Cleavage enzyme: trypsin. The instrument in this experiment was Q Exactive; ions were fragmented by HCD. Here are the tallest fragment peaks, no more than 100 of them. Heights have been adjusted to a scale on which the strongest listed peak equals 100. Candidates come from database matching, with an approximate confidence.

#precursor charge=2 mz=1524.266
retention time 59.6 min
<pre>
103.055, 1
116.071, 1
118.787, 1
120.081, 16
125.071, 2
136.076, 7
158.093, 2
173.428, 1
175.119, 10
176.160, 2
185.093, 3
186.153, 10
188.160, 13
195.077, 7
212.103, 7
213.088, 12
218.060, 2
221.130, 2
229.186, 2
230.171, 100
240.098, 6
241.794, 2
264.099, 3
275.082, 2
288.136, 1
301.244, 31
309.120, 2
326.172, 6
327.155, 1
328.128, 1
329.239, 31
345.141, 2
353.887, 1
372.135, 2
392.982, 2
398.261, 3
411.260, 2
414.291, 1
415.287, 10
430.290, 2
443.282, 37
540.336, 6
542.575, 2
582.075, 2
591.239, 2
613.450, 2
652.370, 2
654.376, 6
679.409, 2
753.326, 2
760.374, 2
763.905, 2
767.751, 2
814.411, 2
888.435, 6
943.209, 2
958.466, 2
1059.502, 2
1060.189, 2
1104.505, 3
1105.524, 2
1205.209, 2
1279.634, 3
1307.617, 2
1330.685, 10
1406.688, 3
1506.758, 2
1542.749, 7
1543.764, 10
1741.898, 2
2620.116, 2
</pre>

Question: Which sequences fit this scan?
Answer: (+229.16)-VNPNC(+57.02)GSTTFVVPDLISEQQYFFR
Confidence in the match: 99%
Other contenders: nothing close

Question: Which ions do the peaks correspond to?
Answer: 230.171 -> intact tag, 443.282 -> b2, 329.239 -> b1, 301.244 -> a1, 120.081 -> imm. F, 213.088 -> int PD, 1330.685 -> y10, 415.287 -> a2, 175.119 -> y1, 1543.764 -> y12 M+1, 212.103 -> int NP, 136.076 -> imm. Y, 1542.749 -> y12, 888.435 -> y6, 654.376 -> b4, 326.172 -> int PDL, 540.336 -> b3, 1104.505 -> y8, 1406.688 -> b11, 185.093 -> int PD-CO, 1279.634 -> a10, 814.411 -> b5, 1059.502 -> b8, 1307.617 -> b10, 372.135 -> int PNC(+57.02), 345.141 -> int SEQ, 158.093 -> y1-NH3, 275.082 -> int NC(+57.02), 760.374 -> y5, 958.466 -> b7, 218.060 -> int C(+57.02)G

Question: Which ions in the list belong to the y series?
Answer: y1, y5, y6, y8, y10 and y12.

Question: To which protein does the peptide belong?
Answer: Titin (Ttn, A2ASS6), residues 17750 to 17773.

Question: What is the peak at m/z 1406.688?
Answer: m/z 1406.688, ion b11, the first 11 residues (VNPNCGSTTFV), charge 1+.